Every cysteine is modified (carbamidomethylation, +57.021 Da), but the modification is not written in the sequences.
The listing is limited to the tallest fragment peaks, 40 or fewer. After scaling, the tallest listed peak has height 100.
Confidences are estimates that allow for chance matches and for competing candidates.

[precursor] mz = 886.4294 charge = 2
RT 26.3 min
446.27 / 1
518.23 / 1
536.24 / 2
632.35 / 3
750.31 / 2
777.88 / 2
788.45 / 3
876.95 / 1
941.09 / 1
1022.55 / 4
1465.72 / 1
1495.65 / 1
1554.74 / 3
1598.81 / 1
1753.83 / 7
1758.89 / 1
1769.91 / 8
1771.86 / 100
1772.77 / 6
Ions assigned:
632.35: y5
788.45: y7 +GV
1022.55: y9 +PH
750.31: b8
1771.86: precursor
Possible peptides:
  AFSSGGENPHGVWAVTR: fairly high
Chemical formula: C78H114N24O24
Error: +0.3 ppm
Bond coverage: 3 of 16
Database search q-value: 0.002
Protein match: Prolyl 3-hydroxylase 3 (P3h3, Q8CG70)
Residues: 643-659
Protein's organism: Mus musculus
Neutral mass: 1770.844 Da
Order not shown by the fragments: A1-N8, P9-H10, G11-V12, W13-R17

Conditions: Origin (species): Mus musculus. Conditions of this sample: material: bone marrow myeloma cells; treatment: immunoprecipitation with anti-YBX1 antibody; extract: YBX1 immunoprecipitate, in-gel trypsin digest. Proteins were digested with trypsin. Acquisition details: instrument Q Exactive HF, fragmentation CID.